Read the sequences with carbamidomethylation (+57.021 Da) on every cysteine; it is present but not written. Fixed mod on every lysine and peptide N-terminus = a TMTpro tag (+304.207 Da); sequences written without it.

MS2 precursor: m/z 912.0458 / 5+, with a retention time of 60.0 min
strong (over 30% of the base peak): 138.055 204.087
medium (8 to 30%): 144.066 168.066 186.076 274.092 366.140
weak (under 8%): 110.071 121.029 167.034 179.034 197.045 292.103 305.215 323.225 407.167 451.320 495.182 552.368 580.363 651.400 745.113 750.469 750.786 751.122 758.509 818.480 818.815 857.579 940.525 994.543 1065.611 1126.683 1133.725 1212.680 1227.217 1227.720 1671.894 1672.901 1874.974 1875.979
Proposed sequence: LLQVVYLHSNNITK carrying about 2305 Da of N-glycan of unsettled composition, taking the precursor as the M+1 isotope peak, 0.90
Observed mass: 4555.193 Da
Interpreted peaks: 110.071 is imm. H | 138.055 is HexNAc fragment | 144.066 is HexNAc fragment | 168.066 is HexNAc-2H2O | 186.076 is HexNAc-H2O | 204.087 is HexNAc | 305.215 is tag ion | 366.140 is HexHexNAc | 451.320 is y1 | 552.368 is y2 | 750.786 is Y0+++ | 751.122 is Y0+++ isotope | 758.509 is b4 | 818.480 is Y1+++ | 818.815 is Y1+++ isotope | 857.579 is b5 | 1133.725 is b7 | 1227.217 is Y1++ | 1227.720 is Y1++ isotope

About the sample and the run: Sampled organism(s): Homo sapiens. The sample: material: aortic valve leaflet; extract: guanidine HCl extract, glycopeptide enriched (HILIC-Z); multiplexed groups: control valve, noncalcified and calcified regions of diseased valve, pooled reference. The enzyme used for digestion was trypsin. The spectra come from Orbitrap Ascend, and fragmentation was by HCD.